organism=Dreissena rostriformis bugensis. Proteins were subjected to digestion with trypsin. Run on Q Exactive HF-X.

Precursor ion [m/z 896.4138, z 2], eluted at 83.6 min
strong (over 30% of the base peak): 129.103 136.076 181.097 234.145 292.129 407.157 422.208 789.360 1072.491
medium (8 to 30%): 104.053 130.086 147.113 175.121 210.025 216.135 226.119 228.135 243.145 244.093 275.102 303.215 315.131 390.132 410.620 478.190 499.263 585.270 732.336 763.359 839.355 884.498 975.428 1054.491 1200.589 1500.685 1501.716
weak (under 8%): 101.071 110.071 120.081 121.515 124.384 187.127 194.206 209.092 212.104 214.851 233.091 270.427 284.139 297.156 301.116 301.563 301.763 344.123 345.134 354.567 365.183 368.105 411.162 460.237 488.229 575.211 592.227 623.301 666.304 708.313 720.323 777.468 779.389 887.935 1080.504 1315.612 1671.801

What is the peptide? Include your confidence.
YQDANKPWGFYGMSK
Reliability: secure
Also possible: -

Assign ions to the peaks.
- 1072.491: y9
- 136.076: imm. Y
- 129.103: y1-18
- 234.145: y2
- 407.157: b3
- 292.129: b2
- 422.208: y4
- 789.360: y7
- 585.270: y5
- 147.113: y1
- 275.102: b2-17
- 478.190: b4
- 216.135: y2-18
- 243.145: internal-NK
- 975.428: y8
- 732.336: y6
- 1200.589: y10
- 244.093: internal-QD
- 1500.685: y13
- 315.131: internal-QDA
- 130.086: y1-17
- 104.053: imm. M
- 390.132: b3-17
- 1054.491: y9-18
- 708.313: internal-PWGFYG
- 592.227: b5
- 101.071: imm. Q
- 720.323: b6
- 488.229: y8^2+
- 365.183: y3
- 575.211: b5-17
- 120.081: imm. F
- 284.139: internal-PW
- 301.116: internal-DAN